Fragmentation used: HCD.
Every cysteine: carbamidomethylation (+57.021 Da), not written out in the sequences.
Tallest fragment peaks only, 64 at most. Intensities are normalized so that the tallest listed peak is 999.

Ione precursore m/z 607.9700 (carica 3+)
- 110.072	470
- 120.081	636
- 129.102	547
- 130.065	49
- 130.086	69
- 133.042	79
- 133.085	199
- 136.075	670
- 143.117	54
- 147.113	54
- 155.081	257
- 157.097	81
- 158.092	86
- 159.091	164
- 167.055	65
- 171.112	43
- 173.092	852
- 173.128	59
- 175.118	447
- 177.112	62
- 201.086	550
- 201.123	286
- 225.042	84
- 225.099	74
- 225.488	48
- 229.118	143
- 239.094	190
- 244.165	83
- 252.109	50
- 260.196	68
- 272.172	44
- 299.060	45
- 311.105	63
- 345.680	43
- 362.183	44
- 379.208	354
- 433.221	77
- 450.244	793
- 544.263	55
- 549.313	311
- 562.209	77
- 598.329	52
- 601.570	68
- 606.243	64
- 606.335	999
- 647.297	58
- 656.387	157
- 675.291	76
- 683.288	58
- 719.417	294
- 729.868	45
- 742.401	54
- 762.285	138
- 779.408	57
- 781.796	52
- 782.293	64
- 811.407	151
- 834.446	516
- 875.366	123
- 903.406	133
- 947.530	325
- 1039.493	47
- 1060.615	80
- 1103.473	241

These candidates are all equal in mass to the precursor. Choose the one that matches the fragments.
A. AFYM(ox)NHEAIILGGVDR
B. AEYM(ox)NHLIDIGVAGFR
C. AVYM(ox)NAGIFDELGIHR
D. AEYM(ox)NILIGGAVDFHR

Candidate B: AEYM(ox)NHLIDIGVAGFR. For the b and y ions, the match counts are 1 for A, 14 for B, 2 for C and 4 for D.

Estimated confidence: 99%
Annotated peaks:
110.072: Imm-H
120.081: Imm-F
129.102: int GV-CO
136.075: Imm-Y
143.117: int IG-CO
157.097: int GV
158.092: y1-NH3
171.112: int IG
173.092: a2
175.118: y1
201.086: b2
201.123: int ID-CO
229.118: int ID
252.109: int NH
311.105: int YM(ox)
362.183: y3-NH3
379.208: y3
433.221: y4-NH3
450.244: y4
549.313: y5
562.209: int YM(ox)NH
606.335: y6
719.417: y7
762.285: b6
779.408: y14-CH4SO(2+)
811.407: y14(2+)
834.446: y8
875.366: b7
947.530: y9
1060.615: y10
1103.473: b9